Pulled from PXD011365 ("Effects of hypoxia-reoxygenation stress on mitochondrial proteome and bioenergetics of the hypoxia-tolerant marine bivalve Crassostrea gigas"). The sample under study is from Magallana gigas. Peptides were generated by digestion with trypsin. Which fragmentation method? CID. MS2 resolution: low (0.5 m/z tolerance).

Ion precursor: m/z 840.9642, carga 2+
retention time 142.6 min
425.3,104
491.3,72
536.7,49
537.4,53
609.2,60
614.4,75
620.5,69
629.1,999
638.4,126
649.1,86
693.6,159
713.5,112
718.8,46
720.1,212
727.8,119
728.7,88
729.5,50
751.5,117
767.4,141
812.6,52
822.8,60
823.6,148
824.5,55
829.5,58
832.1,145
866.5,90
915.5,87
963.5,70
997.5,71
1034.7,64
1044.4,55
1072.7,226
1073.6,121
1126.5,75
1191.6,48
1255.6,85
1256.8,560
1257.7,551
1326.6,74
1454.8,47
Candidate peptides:
1) (pyro)-QIAEPSPYVVLSLGPK - 0.90
Chemical formula: C79H125N17O23
Monoisotopic mass: 1679.9134 Da
Mass error: +0.3 ppm
Matched intensity: 63%
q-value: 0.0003
Measured neutral mass: 1679.914 Da
What each peak is:
425.3,104 b4
491.3,72 none
536.7,49 y10(2+)
537.4,53 none
609.2,60 b6
614.4,75 y6
620.5,69 none
629.1,999 y12(2+)
638.4,126 none
649.1,86 none
693.6,159 y13(2+)
713.5,112 y7
718.8,46 none
720.1,212 y14-18(2+)
727.8,119 none
728.7,88 none
729.5,50 none
751.5,117 none
767.4,141 none
812.6,52 y8
822.8,60 none
823.6,148 none
824.5,55 none
829.5,58 none
832.1,145 prec-18(2+)
866.5,90 none
915.5,87 none
963.5,70 none
997.5,71 none
1034.7,64 none
1044.4,55 none
1072.7,226 y10
1073.6,121 y10 M+1
1126.5,75 none
1191.6,48 none
1255.6,85 none
1256.8,560 y12
1257.7,551 y12 M+1
1326.6,74 none
1454.8,47 none